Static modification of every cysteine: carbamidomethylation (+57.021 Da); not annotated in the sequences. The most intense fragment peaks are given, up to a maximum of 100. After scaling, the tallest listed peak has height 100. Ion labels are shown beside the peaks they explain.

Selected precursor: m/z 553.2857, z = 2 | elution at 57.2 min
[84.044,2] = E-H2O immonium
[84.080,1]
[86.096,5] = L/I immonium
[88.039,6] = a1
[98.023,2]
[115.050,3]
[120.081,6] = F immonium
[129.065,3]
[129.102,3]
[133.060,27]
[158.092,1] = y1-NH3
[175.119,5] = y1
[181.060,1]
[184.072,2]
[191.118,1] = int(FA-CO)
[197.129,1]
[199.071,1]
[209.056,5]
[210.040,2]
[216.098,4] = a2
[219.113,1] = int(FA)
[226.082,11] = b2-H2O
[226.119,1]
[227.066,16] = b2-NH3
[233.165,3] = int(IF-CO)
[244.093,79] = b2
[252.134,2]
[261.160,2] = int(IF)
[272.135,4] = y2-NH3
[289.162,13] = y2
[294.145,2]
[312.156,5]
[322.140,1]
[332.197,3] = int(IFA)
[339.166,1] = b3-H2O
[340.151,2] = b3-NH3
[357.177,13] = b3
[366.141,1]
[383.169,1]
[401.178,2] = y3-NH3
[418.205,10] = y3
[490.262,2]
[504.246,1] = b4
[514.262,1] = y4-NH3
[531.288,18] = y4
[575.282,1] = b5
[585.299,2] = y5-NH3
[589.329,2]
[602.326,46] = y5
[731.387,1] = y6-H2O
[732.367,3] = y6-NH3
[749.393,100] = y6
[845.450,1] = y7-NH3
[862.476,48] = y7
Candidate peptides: {"DQIFAIENR": 0.99}
Mods: none; Molecular formula: C48H76N14O16; Monoisotopic mass: 1104.5564 Da; Cleavages seen: 7 of 8; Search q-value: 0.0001; Protein: Rieske domain-containing protein (KIW84_025467, A0A9D5BDL3); Position in protein: 103-111; Organism: Pisum sativum; Stretches of unproven order: D1-Q2

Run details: Species sampled: Lathyrus oleraceus. The sample: material: chloroplast membrane fraction; extract: sucrose gradient membrane fraction, in-gel tryptic digest. Proteins were digested with trypsin. The experiment used Orbitrap Eclipse as its mass spectrometer.